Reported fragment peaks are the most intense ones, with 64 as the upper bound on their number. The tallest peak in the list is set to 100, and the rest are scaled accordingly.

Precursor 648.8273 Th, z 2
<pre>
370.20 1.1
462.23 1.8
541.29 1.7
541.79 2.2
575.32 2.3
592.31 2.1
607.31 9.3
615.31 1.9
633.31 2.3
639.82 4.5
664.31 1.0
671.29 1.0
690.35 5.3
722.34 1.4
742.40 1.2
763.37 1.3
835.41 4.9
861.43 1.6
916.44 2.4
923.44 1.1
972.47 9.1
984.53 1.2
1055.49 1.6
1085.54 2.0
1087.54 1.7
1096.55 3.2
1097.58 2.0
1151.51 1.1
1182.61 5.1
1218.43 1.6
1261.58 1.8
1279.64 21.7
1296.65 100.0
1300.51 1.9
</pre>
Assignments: 607.31 y5+ | 722.34 y6+ | 835.41 y7+ | 972.47 y8+ | 1085.54 y9+ | 1182.61 y10+ | 462.23 b4+ | 575.32 b5+ | 690.35 b6+ | 916.44 b8+ | 639.82 prec-H2O++ | 1296.65 prec+
Top hit: NPLHIDPEFSK (confidence 99%)
Mods: none
Formula: C59H89N15O18
Calculated mass: 1295.6510 Da
Mass error: -8.4 ppm
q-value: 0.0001
Source protein: Peroxisomal hydratase-dehydrogenase-epimerase (PDIGIT_LOCUS10163, A0A9W4XTI1)
Organism: Periconia digitata
Neutral mass: 1295.640 Da

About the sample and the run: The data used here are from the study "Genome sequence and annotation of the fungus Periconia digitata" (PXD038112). The sample derives from Periconia digitata. The sample: strain: Y3 (CNCM I-4278); material: mycelium. The peptides come from proteins digested with trypsin. Mass spectrometer: timsTOF Pro.